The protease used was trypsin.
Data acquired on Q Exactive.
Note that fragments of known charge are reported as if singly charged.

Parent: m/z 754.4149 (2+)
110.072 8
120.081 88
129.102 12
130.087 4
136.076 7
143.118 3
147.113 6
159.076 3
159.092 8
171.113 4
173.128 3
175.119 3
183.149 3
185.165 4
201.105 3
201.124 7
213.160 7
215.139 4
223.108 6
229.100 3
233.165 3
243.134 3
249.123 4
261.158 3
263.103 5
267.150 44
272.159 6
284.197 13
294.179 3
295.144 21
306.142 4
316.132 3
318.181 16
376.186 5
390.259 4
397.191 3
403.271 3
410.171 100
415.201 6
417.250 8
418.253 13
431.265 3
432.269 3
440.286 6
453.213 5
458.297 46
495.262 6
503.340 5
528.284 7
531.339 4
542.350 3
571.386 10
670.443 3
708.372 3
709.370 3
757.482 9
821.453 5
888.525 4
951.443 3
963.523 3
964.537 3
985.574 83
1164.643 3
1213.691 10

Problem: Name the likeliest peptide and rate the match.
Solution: FFDLPMSVLPTIK
Probability correct: 99%
Other candidates: none

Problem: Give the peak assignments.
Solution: 120.081 (F immonium), 129.102 (y1-H2O), 130.087 (y1-NH3), 147.113 (y1), 185.165 (internal VL-CO), 201.105 (internal PM-CO), 213.160 (internal VL), 215.139 (internal TI), 229.100 (internal PM), 263.103 (internal FD), 267.150 (a2), 295.144 (b2), 316.132 (internal PMS), 376.186 (internal FDL), 410.171 (b3), 415.201 (internal PMSV), 440.286 (y4-H2O), 458.297 (y4), 528.284 (internal PMSVL), 571.386 (y5), 670.443 (y6), 757.482 (y7), 888.525 (y8), 985.574 (y9), 1213.691 (y11)

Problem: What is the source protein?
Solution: Probable glycerol kinase (NEMVEDRAFT_v1g213886, A7SKX9), residues 221 to 233.

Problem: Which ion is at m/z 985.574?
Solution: m/z 985.574: y9, the last 9 residues (PMSVLPTIK), charge 1+.

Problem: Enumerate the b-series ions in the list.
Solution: b2 and b3.

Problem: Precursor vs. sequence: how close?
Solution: Calculated m/z: 754.4151; error: -0.2 ppm.